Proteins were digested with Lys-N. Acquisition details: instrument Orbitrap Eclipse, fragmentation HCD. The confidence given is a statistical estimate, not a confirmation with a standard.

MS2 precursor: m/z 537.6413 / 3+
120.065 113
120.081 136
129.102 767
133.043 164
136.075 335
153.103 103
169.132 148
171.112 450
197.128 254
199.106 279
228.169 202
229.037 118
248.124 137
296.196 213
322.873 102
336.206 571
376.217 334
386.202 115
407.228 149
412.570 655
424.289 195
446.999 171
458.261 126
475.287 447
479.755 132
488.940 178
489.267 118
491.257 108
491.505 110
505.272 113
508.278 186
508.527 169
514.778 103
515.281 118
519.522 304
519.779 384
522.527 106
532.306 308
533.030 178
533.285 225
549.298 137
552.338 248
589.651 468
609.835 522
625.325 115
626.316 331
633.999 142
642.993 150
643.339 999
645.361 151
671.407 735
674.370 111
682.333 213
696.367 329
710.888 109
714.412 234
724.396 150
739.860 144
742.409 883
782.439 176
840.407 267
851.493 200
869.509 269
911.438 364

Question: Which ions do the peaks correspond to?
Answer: 120.07: y1, 248.12: y2, 296.20: internal-PVV, 336.21: y6(2+), 376.22: y3, 386.20: internal-TGQV, 424.29: internal-PVVK, 458.26: b4, 475.29: y4, 515.28: b5, 609.84: b12-NH3(2+), 625.33: b6-H2O, 626.32: b6-NH3, 643.34: b6, 671.41: y6, 714.41: a7, 724.40: b7-H2O, 742.41: b7, 851.49: y8-H2O, 869.51: y8

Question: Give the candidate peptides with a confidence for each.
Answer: KDLTGQVPTPVVKQT [0.99]

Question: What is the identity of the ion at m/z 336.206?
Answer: m/z 336.206: y6(2+), the last 6 residues (PVVKQT), charge 2+.